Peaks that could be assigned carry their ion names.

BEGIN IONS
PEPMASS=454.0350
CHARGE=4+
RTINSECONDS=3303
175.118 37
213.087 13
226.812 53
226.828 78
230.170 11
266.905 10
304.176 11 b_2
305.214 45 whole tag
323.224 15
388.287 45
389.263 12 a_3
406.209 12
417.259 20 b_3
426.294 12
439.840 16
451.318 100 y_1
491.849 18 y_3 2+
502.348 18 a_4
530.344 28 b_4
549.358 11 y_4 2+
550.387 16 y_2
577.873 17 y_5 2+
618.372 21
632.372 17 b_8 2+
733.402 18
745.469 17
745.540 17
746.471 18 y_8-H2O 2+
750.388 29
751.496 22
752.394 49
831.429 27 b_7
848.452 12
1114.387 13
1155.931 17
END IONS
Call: RFLLEGDK(+304.21)VK(+304.21), 99%
Molecular formula: C71[13C]14H143N17[15N]4O21
Monoisotopic mass: 1812.1118 Da
Bond coverage: 8 of 9
Measured neutral mass: 1812.111 Da

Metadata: Cleavage enzyme: trypsin. MS instrument: Orbitrap Fusion Lumos.